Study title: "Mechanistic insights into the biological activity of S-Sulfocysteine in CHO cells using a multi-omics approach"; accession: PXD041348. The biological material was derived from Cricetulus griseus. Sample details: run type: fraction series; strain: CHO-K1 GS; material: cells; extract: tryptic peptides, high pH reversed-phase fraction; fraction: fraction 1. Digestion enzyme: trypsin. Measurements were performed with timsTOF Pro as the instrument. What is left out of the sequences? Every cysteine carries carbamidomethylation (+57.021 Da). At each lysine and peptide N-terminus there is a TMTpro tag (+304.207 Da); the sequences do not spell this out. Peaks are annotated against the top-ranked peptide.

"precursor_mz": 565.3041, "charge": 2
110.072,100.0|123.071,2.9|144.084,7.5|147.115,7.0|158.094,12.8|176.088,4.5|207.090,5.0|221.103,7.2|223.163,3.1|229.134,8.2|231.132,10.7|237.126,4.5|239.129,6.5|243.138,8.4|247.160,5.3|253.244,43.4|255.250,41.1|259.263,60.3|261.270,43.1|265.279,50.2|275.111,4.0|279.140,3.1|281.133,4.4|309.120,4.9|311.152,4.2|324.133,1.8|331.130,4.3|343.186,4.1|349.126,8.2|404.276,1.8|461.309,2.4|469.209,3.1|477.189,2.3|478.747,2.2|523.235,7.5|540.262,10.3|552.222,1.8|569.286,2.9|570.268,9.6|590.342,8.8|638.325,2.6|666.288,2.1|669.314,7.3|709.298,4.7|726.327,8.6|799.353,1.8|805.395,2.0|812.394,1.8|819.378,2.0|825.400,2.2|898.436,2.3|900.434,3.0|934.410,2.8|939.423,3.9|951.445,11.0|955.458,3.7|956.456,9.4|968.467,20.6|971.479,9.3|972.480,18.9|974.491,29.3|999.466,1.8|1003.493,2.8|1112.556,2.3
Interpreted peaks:
540.262  y5
669.314  y6
726.327  y7
404.276  b1
461.309  b2
590.342  b3
158.094  y1-NH3
523.235  y5-NH3
709.298  y7-NH3
110.072  H immonium
Peptide call: VGEHNGGR
Certainty: probable, 85%
PTMs: only the fixed ones; Mass error: -2.1 ppm; Matched intensity: 24%; Bonds covered: 3 of 7; Neutral mass: 1128.594 Da